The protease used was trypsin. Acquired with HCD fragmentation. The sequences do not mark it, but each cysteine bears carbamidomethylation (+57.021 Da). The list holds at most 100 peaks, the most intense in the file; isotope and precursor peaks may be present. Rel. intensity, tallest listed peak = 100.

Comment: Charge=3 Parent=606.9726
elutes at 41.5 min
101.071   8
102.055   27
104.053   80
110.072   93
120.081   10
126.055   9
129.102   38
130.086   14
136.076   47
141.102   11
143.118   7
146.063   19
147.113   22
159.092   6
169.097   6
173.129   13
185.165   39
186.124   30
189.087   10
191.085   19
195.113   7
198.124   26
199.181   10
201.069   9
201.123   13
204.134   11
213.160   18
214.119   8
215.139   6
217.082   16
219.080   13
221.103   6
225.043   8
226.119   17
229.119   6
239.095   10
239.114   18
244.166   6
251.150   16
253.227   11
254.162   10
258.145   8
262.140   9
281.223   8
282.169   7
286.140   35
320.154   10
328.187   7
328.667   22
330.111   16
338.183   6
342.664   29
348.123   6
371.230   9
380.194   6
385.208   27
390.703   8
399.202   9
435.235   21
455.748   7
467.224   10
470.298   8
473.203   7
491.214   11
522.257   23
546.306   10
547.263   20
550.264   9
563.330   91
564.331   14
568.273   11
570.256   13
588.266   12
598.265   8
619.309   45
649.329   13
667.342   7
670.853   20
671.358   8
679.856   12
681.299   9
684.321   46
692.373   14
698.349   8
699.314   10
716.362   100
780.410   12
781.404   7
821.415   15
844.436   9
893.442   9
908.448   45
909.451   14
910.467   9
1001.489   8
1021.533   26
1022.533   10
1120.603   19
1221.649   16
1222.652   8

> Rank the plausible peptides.
MSEIHTVLSEEPRYK, probability 0.99

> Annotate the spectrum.
y1 147.113, y4 563.330, y4^2+ 282.169, y5 692.373, y6 821.415, y7 908.448, y8 1021.533, y9 1120.603, y10 1221.649, y11^2+ 679.856, y14^2+ 844.436, b2 219.080, b3 348.123, b5 598.265, b6 699.314, y1-18 129.102, y1-17 130.086, y4-17 546.306, y11-18^2+ 670.853, b2-18 201.069, b3-18 330.111, b6-18 681.299, a2 191.085, internal-HTV 338.183, internal-EIH 380.194, internal-SEIH 467.224, imm E 102.055, imm M 104.053, imm H 110.072, imm Y 136.076, y4 isotope 564.331, y11-18^2+ isotope 671.358, y7 isotope 909.451, y8 isotope 1022.533, y10 isotope 1222.652

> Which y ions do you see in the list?
y1, y4, y5, y6, y7, y8, y9, y10, y11 and y14.

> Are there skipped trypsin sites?
1 found, after R13.

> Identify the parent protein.
Rho GTPase-activating protein 5 (Arhgap5, P97393), residues 515 to 529.